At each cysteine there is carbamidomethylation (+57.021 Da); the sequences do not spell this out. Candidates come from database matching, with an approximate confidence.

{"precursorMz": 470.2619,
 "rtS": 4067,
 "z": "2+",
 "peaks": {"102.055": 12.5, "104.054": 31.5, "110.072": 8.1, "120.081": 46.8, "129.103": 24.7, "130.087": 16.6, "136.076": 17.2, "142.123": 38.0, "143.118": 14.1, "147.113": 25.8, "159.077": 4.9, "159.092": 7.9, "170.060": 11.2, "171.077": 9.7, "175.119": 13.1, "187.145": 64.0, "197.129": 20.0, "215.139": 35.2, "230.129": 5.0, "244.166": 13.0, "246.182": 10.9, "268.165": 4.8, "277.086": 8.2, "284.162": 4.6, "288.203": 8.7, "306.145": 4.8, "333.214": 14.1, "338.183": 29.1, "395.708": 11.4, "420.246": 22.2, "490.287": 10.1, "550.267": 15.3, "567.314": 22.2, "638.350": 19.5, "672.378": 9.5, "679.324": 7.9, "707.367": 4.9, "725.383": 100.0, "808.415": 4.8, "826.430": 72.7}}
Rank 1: ITSAFSSVK - 0.99
Molecular formula: C42H70N10O14
Bond coverage: 8 of 8
Taxon: Homo sapiens
Ion assignments: immonium F = 120.081; y1-H2O = 129.103; y1-NH3 = 130.087; y1 = 147.113; internal SA = 159.077; a2 = 187.145; b2-H2O = 197.129; b2 = 215.139; y2 = 246.182; y5 2+ = 284.162; internal SAF = 306.145; y3 = 333.214; y4 = 420.246; y5 = 567.314; y6 = 638.350; y7-H2O = 707.367; y7 = 725.383; y8-H2O = 808.415; y8 = 826.430

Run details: The biological source of the sample is Homo sapiens. Fragmentation by HCD.